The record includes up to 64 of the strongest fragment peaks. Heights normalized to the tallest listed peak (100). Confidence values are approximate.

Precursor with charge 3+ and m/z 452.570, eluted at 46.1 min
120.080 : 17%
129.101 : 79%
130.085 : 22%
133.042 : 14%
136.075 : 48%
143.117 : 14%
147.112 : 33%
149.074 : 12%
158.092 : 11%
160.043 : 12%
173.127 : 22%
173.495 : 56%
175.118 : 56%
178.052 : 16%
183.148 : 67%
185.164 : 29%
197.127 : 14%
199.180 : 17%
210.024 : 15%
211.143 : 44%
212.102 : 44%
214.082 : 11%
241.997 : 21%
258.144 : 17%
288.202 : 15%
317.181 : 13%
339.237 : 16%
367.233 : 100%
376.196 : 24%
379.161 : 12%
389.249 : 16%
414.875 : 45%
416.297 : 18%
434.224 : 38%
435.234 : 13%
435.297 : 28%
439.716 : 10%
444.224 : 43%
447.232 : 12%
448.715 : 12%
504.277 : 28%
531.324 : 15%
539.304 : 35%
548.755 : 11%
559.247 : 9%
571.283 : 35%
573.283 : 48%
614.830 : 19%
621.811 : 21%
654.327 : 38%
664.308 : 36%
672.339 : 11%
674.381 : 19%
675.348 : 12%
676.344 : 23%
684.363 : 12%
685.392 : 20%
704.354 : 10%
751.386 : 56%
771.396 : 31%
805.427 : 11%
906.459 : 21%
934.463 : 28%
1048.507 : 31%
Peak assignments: y1 (147.112); y4 (434.224); y5 (571.283); y6 (684.363); y7 (771.396); y8 (934.463); y9 (1048.507); y10 2+ (573.283); y11 2+ (621.811); y11 3+ (414.875); b2 (211.143); b6 (672.339); y1-H2O (129.101); y1-NH3 (130.085); y2-H2O (258.144); b6-H2O (654.327); a2 (183.148); internal PPNYS (559.247); immonium Y (136.075)
First choice: LPPNYSIHSAEK, probability 0.99
Modified residues: none | Chemical formula: C61H94N16O19 | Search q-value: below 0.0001 | Protein: Dedicator of cytokinesis protein 8 (Dock8, Q8C147) | Location: 694-705 | Taxon: Mus musculus | Observed mass: 1354.688 Da

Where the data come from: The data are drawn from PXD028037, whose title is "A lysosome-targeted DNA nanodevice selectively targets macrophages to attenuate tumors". The sample material stems from Mus musculus. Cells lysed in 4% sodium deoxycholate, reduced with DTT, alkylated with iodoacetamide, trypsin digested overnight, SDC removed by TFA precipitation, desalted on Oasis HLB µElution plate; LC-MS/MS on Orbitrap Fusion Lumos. The peptides come from proteins digested with trypsin. Acquisition: HCD on Orbitrap Fusion Lumos.